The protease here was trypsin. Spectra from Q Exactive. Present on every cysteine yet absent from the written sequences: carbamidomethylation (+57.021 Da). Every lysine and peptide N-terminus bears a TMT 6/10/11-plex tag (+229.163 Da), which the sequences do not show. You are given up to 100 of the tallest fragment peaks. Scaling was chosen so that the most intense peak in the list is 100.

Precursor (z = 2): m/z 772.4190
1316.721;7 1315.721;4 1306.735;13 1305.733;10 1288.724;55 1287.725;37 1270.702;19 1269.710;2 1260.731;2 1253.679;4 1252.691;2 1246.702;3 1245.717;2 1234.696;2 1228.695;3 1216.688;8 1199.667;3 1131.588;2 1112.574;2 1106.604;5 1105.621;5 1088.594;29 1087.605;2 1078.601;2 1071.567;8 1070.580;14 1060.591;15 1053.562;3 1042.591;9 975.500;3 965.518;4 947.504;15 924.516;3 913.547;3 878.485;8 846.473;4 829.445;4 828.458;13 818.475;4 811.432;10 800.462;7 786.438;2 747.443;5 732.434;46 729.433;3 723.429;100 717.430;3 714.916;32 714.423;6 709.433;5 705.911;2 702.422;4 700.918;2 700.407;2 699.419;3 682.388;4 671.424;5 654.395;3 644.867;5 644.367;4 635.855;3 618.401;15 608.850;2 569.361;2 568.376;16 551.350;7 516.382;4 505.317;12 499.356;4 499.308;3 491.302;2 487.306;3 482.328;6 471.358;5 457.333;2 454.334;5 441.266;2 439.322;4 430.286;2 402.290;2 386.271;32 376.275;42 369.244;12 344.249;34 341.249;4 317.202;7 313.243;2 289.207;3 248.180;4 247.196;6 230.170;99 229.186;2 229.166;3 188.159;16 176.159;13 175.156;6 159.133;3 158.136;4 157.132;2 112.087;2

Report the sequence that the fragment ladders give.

The uncharged mass of the precursor at m/z 772.4190 (2+) is 1542.823 Da.

Start at 19.018 (water plus a proton) and follow the y series from the C-terminus:
y1 376.275: +357.257 = K(+229.16)
y2 505.317: +129.042 = E
y3 618.401: +113.084 = L/I
y4 747.443: +129.042 = E
y5 878.485: +131.042 = M
Delta mass, final y ion to intact peptide (MH+): 665.35 = a gap, not read here

b ions in order from the N-terminus, measured from a proton (1.007):
b1 386.271: +385.264 = R with the terminal +229.16
b2 499.356: +113.085 = L/I

Joining the ladders at b 499.356 and y 878.485: 167.00 = S(+79.97)

The peptide assignment is RLS(ph)MEIEK, for which the calculated mass is 1542.825 Da. These steps cannot tell L from I.

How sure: secure
Peak labels: 112.09 imm(R-NH3) | 230.17 whole tag | 376.28 y1 | 386.27 b1 | 471.36 a2 | 482.33 b2-NH3 | 487.31 y2-H2O | 499.36 b2 | 505.32 y2 | 568.38 b3-H3PO4 | 618.40 y3 | 699.42 b4-H3PO4 | 723.43 parent-H3PO4++ | 729.43 y4-H2O | 747.44 y4 | 828.46 b5-H3PO4 | 878.49 y5 | 947.50 y6-H3PO4 | 1060.59 y7-H3PO4 | 1070.58 b7-H3PO4